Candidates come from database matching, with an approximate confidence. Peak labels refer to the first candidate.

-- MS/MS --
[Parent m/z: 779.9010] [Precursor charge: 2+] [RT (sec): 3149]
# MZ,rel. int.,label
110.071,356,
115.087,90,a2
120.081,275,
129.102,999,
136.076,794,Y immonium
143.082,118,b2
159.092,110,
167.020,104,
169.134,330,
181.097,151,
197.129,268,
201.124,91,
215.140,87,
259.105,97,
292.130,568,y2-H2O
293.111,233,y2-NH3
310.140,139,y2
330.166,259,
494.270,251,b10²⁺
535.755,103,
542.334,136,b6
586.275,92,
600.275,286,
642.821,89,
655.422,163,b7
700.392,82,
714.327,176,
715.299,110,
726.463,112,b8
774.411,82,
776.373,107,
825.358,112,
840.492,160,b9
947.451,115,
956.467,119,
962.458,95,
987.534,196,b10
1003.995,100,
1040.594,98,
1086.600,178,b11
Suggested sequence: AAASKLLANM(+15.99)VYQY
ID confidence: 0.99
Monoisotopic mass: 1557.7861 Da; Precursor error: +0.9 ppm; Bond coverage: 8 of 13; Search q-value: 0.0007; Taxon: Homo sapiens; Neutral mass: 1557.787 Da; Residues the ladder does not order: A3-L6, Q13-Y14

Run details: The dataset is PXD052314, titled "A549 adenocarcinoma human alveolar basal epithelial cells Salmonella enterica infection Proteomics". The study's record names Escherichia coli and Homo sapiens. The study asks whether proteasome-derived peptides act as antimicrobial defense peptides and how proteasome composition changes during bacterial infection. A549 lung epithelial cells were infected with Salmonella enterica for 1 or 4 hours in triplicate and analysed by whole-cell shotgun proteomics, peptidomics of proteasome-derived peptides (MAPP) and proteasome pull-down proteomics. Sample conditions: strain: A549; material: cells. The experiment did not involve protease digestion of the sample. Fragmentation: HCD; instrument: Orbitrap Exploris 480.